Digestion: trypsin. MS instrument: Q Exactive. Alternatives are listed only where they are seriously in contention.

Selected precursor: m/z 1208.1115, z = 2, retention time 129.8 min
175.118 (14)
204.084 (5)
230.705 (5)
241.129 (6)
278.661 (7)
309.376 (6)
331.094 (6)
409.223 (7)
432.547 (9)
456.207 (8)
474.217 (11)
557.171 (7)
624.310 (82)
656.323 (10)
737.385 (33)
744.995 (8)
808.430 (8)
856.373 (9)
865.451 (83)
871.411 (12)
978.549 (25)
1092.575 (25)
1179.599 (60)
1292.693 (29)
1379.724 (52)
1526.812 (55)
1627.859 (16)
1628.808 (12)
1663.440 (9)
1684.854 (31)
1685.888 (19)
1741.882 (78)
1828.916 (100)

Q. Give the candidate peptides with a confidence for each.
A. LGTSDLSGGTFSLSNIGAIGGTYAR - confident, 99%

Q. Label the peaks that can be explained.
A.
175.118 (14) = y1
204.084 (5) = ?
230.705 (5) = ?
241.129 (6) = ?
278.661 (7) = ?
309.376 (6) = ?
331.094 (6) = ?
409.223 (7) = y3
432.547 (9) = ?
456.207 (8) = b5-18
474.217 (11) = b5
557.171 (7) = ?
624.310 (82) = y6
656.323 (10) = b7-18
737.385 (33) = y7
744.995 (8) = ?
808.430 (8) = y8
856.373 (9) = ?
865.451 (83) = y9
871.411 (12) = b10-18
978.549 (25) = y10
1092.575 (25) = y11
1179.599 (60) = y12
1292.693 (29) = y13
1379.724 (52) = y14
1526.812 (55) = y15
1627.859 (16) = y16
1628.808 (12) = ?
1663.440 (9) = ?
1684.854 (31) = y17
1685.888 (19) = ?
1741.882 (78) = y18
1828.916 (100) = y19

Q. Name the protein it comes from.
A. Dihydrolipoamide acetyltransferase component of pyruvate dehydrogenase complex (MEDL_43426, A0A8S3TA35), residues 397 to 421 (not unique: other genes encoding it, 1).

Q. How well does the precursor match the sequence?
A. The theoretical value, m/z 1208.1112, yields a relative error of +0.3 ppm.

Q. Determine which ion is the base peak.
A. m/z 1828.916 is y19: the last 19 residues (SGGTFSLSNIGAIGGTYAR), charge 1+.